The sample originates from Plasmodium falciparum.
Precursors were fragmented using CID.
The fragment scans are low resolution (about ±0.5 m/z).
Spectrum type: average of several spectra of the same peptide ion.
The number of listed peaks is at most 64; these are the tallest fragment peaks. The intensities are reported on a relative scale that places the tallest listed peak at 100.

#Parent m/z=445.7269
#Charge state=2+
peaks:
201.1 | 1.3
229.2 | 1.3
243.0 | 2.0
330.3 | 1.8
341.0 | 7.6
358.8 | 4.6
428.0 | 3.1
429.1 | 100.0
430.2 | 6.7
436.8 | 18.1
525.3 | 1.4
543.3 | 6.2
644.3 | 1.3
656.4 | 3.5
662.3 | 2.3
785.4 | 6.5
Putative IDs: {"DINTVLES": "very high, 99%"}
Modifications: none
Elemental formula: C37H63N9O16
Bond coverage: 4 of 7
Ions assigned: 436.8: parent-H2O++; 785.4: b7; 543.3: b5; 656.4: b6; 662.3: y6; 525.3: b5-H2O; 644.3: y6-H2O; 229.2: b2; 201.1: a2